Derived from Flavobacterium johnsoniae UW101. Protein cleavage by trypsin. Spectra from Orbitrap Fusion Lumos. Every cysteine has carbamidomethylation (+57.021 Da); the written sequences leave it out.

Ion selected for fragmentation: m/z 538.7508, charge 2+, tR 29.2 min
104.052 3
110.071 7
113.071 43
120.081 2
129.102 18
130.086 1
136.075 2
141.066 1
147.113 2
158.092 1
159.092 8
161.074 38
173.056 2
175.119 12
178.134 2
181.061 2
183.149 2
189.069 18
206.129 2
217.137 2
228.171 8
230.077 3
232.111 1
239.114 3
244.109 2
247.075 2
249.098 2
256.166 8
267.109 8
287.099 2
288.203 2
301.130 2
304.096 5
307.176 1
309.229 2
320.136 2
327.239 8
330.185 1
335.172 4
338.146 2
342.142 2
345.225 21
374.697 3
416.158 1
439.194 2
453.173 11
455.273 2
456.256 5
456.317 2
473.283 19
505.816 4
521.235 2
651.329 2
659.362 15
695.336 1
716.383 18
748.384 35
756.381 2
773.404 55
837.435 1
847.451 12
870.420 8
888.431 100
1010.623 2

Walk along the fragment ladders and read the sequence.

Precursor record: m/z 538.7508 | charge 2+ | neutral mass 1075.487 Da.

y series, read from the C-terminus, starting from water plus a proton (19.018):
y1 175.119: +156.101 = R
y2 288.203: +113.084 = L/I
y3 345.225: +57.022 = G
y4 473.283: +128.058 = Q
y5 659.362: +186.079 = W
y6 716.383: +57.021 = G
y7 773.404: +57.021 = G
y8 888.431: +115.027 = D
From: last y ion; to: whole peptide (MH+); difference: 188.06 = a gap that may be G + M, or S + T (this step gives no order)

Here is the b series, read from the N-terminus and starting from a proton (1.007):
b2 189.069: +188.062 = a gap that may be G + M, or S + T (this step gives no order)
b3 304.096: +115.027 = D

That gives <gap 188.062>DGGWQGLR; these steps do not settle the rest. Read L as L or I.

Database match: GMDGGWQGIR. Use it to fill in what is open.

The gap of 188.062 is GM, calculated 188.062.
Total: 1075.487 Da calculated, 1075.487 Da from the precursor.

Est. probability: 99%
Fragment assignments: 104.05 [immonium M] | 158.09 [y1-NH3] | 159.09 [immonium W] | 161.07 [a2] | 173.06 [int. DG] | 175.12 [y1] | 189.07 [b2] | 230.08 [int. DGG] | 244.11 [int. GW] | 247.08 [int. MD] | 288.20 [y2] | 301.13 [int. GGW] | 304.10 [b3] | 330.19 [y5(2+)] | 345.23 [y3] | 416.16 [int. DGGW] | 455.27 [y4-H2O] | 456.26 [y4-NH3] | 473.28 [y4] | 659.36 [y5] | 716.38 [y6] | 756.38 [y7-NH3] | 773.40 [y7] | 870.42 [y8-H2O] | 888.43 [y8]